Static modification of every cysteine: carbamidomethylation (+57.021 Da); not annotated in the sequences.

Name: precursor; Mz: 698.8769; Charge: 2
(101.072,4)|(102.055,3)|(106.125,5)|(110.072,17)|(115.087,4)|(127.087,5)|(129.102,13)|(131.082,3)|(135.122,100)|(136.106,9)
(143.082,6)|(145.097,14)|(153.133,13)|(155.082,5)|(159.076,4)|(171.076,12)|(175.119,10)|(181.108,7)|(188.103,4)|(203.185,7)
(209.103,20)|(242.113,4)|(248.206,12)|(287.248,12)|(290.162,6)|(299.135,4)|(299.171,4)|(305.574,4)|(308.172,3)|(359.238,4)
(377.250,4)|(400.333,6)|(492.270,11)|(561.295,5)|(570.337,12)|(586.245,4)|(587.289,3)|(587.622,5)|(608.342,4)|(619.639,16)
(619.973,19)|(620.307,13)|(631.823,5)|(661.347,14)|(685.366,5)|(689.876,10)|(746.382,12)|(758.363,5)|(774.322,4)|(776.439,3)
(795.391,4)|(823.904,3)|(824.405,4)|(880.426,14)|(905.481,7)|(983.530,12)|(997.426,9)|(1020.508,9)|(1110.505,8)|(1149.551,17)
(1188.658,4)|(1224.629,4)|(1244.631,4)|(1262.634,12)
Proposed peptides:
1. K(+6)LEDECSELK(+6)K(+6) (secure)
Error: -1.5 ppm; Neutral mass: 1395.739 Da; Order not shown by the fragments: C6-E8
Marked peaks:
- 153.133: y1
- 287.248: y2
- 400.333: y3
- 776.439: y6
- 905.481: y7
- 1020.508: y8
- 1149.551: y9
- 1262.634: y10
- 631.823: y10^2
- 248.206: b2
- 377.250: b3
- 997.426: b8
- 1110.505: b9
- 1244.631: b10
- 135.122: y1-18
- 136.106: y1-17
- 359.238: b3-18
- 689.876: prec-18^2
- 102.055: immonium E

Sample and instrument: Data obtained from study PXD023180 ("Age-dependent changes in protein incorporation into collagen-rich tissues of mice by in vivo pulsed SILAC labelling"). The sample analysed here came from Mus musculus. Sample details: treatment: pulsed SILAC heavy lysine diet. Proteolysis: trypsin. MS/MS fragmentation: HCD.